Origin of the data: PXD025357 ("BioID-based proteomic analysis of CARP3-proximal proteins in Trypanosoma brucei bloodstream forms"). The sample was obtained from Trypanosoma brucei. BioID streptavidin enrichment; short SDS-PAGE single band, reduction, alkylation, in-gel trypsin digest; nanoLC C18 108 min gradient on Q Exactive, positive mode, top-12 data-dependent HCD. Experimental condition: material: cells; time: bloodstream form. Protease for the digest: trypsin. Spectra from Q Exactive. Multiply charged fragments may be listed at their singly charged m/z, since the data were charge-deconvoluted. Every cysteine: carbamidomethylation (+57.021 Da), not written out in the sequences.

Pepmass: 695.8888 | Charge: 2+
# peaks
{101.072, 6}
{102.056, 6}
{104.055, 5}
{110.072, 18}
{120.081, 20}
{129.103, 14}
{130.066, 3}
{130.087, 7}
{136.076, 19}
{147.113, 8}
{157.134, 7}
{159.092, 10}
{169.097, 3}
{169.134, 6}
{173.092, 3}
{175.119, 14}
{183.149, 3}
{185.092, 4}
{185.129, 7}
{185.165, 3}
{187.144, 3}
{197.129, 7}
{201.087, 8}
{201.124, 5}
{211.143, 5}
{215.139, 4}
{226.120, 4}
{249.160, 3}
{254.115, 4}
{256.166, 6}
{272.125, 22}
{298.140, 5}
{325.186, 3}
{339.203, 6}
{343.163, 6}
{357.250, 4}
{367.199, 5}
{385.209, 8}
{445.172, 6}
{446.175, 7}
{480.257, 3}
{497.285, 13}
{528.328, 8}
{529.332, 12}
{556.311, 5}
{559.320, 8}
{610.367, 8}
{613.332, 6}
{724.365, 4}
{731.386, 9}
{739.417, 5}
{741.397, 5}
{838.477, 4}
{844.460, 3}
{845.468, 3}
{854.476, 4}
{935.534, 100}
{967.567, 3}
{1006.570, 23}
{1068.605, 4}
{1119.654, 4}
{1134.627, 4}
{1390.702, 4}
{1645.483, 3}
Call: EAALAPVELPGPAR, probability 99%
Modified residues: none | Calculated mass: 1389.7616 Da | Error: +1.0 ppm | Explained intensity: 52% | Backbone bonds with an ion: 9 of 13 | From protein: Uncharacterized protein (Tb07.5F10.850, Q57UM2) | Precursor neutral mass: 1389.763 Da | Stretches of unproven order: E1-A2, P10-A13
Ions assigned: 935.534 [y9], 1006.570 [y10], 272.125 [b3], 175.119 [y1], 497.285 [y5], 610.367 [y6], 201.087 [b2], 385.209 [b4], 157.134 [AL-CO internal], 185.129 [AL internal], 197.129 [PV internal], 256.166 [AAL internal], 102.056 [a1], 169.134 [PV-CO internal], 367.199 [b4-H2O], 739.417 [y7], 211.143 [LP internal], 226.120 [GPA internal], 254.115 [b3-H2O], 1119.654 [y11], 838.477 [y8], 183.149 [LP-CO internal], 169.097 [AP internal], 173.092 [a2], 480.257 [y5-NH3]